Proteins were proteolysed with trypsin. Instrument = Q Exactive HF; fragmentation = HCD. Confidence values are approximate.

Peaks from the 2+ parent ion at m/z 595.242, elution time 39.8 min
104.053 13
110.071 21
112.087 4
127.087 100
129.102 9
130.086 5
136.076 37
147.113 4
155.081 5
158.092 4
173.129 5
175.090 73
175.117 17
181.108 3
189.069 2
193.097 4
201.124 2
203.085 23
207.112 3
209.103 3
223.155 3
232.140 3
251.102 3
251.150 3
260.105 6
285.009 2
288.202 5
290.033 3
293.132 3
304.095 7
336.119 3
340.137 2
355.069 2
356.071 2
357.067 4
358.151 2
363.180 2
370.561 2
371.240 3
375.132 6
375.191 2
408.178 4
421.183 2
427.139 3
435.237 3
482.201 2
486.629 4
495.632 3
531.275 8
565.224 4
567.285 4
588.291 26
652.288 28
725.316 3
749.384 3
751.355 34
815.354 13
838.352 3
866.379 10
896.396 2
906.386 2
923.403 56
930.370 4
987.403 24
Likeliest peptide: AMGDYGC(+57.02)M(+15.99)LR
Conf.: very high, 99%
Also possible: none found
Elemental formula: C47H76N14O16S3 | Monoisotopic mass: 1188.4726 Da | Intensity explained: 63% | Backbone bonds with an ion: 7 of 9 | Measured neutral mass: 1188.469 Da
Peak labels:
104.053 13 imm M
110.071 21 none
112.087 4 imm R-NH3
127.087 100 none
129.102 9 none
130.086 5 none
136.076 37 imm Y
147.113 4 none
155.081 5 none
158.092 4 y(1)-NH3
173.129 5 none
175.090 73 a(2)
175.117 17 y(1)
181.108 3 none
189.069 2 internal MG
193.097 4 none
201.124 2 none
203.085 23 b(2)
207.112 3 none
209.103 3 none
223.155 3 none
232.140 3 none
251.102 3 none
251.150 3 none
260.105 6 b(3)
285.009 2 none
288.202 5 y(2)
290.033 3 none
293.132 3 none
304.095 7 internal MGD
336.119 3 internal GDY
340.137 2 none
355.069 2 none
356.071 2 none
357.067 4 none
358.151 2 none
363.180 2 none
370.561 2 none
371.240 3 y(3)-CH4SO
375.132 6 b(4)
375.191 2 none
408.178 4 y(6)^2
421.183 2 none
427.139 3 none
435.237 3 y(3)
482.201 2 none
486.629 4 none
495.632 3 none
531.275 8 none
565.224 4 none
567.285 4 none
588.291 26 y(5)-CH4SO
652.288 28 y(5)
725.316 3 none
749.384 3 none
751.355 34 y(6)-CH4SO
815.354 13 y(6)
838.352 3 none
866.379 10 y(7)-CH4SO
896.396 2 none
906.386 2 none
923.403 56 y(8)-CH4SO
930.370 4 y(7)
987.403 24 y(8)